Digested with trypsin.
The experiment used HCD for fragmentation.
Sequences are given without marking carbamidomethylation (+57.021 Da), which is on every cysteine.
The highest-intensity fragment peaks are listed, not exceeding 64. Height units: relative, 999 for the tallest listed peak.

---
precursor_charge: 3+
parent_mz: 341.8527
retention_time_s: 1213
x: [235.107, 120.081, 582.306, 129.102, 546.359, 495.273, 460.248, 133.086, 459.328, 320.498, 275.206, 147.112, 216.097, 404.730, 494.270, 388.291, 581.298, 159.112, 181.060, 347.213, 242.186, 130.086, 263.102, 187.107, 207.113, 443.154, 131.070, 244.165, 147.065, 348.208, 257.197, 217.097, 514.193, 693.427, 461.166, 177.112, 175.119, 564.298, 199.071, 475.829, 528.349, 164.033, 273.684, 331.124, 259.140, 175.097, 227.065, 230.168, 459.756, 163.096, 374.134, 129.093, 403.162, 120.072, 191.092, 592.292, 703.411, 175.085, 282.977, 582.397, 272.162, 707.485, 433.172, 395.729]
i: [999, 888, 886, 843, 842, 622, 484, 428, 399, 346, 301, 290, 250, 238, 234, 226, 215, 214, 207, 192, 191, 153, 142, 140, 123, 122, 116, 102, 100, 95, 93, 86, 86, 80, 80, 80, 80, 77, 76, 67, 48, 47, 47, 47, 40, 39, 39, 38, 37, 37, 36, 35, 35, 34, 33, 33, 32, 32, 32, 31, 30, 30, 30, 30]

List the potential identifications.
* SQN[Deamidated]FSALKK, high

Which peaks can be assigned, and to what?
y1 (147.11), y2 (275.21), y3 (388.29), y4 (459.33), y4(2+) (230.17), y5 (546.36), y5(2+) (273.68), y6 (693.43), y7(2+) (404.73), b2 (216.10), b3 (331.12), y1-18 (129.10), y1-17 (130.09), y2-18 (257.20), y5-18 (528.35), y7-18(2+) (395.73), y8-18(2+) (459.76), y8-17(2+) (460.25), b2-17 (199.07), b4-17 (461.17), int SAL (272.16), imm(F) (120.08)